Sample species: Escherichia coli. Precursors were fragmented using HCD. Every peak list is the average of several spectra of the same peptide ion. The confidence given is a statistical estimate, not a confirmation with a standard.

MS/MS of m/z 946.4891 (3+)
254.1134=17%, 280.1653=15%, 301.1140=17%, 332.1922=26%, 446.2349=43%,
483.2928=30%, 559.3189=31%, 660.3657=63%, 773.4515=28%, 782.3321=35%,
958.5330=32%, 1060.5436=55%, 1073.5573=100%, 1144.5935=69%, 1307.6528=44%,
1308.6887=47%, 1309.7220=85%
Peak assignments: y3 at 332.19, y4 at 446.23, y5 at 559.32, y5++ at 280.17, y6 at 660.37, y7 at 773.45, y9 at 958.53, y10 at 1073.56, y11 at 1144.59, y12 at 1307.65, N[+0.9840]GQ internal at 301.11
Putative peptide: LTTLQDNTITTSLQYAN[+0.9840]GQITLNGQK (confidence 90%)
Modifications: deamidation on N17
Molecular formula: C121H201N33O45
Calculated mass: 2836.4454 Da
Share of listed intensity explained: 63%
Taxon: Escherichia coli
Residues the ladder does not order: L1-Q14, G18-Q19, G24-K26